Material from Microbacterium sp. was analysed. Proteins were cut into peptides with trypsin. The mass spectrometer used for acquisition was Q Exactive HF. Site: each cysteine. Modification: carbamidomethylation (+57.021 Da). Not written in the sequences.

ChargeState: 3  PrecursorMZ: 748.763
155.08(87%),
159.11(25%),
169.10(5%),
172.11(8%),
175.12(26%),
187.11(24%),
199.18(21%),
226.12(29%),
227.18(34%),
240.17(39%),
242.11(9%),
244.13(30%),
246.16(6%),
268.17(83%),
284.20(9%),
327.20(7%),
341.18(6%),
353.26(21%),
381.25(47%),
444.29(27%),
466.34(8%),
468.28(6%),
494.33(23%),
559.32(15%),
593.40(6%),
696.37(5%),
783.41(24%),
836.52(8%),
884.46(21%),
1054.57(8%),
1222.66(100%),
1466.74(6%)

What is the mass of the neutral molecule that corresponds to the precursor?
First m/z − 1.00728, then × 3: 2243.267 Da.

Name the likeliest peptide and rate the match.
1) VSPGILLVDKPAGLTSHDVVAR - almost certain, 98%

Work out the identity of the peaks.
1222.66 = y12, 268.17 = internal PGI, 381.25 = internal PGIL, 226.12 = internal PAG, 444.29 = y4, 175.12 = y1, 159.11 = a2, 187.11 = b2, 783.41 = y7, 494.33 = internal PGILL, 884.46 = y8, 559.32 = y5, 242.11 = internal SPG, 284.20 = internal GIL, 1054.57 = y10, 246.16 = y2, 593.40 = internal PGILLV, 341.18 = b4, 696.37 = y6, 169.10 = b2-H2O

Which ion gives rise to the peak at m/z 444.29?
The ion at m/z 444.29 is y4, corresponding to the last 4 residues (VVAR), charge 1+.

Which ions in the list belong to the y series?
y1, y2, y4, y5, y6, y7, y8, y10 and y12.